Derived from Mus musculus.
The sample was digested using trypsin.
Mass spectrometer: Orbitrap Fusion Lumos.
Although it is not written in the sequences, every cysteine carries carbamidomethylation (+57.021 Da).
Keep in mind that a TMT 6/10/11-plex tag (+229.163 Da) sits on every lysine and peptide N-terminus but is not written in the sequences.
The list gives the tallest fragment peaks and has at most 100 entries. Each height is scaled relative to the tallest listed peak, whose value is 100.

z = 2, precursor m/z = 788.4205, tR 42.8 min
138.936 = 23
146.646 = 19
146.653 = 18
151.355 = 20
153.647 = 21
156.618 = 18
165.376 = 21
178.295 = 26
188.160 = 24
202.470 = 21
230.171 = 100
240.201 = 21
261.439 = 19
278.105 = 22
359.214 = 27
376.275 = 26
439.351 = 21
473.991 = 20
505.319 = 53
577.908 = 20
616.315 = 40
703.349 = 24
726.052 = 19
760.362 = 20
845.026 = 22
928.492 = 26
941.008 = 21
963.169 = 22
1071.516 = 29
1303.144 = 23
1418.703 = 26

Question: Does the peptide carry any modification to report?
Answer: No, none to report.

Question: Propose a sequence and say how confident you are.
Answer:
  EEQSGPVDEK [near certain]

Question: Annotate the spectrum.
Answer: 230.171 -> cleaved tag; 505.319 -> y2; 616.315 -> b3; 1071.516 -> b8; 359.214 -> b1; 376.275 -> y1; 703.349 -> b4; 760.362 -> b5

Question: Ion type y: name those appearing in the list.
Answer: y1 and y2.

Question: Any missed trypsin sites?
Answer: There are none.

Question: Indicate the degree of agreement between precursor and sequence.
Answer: +4.5 ppm, based on a calculated m/z of 788.4170.

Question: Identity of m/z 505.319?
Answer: Identity of m/z 505.319: y2 - the last 2 residues (EK), charge 1+.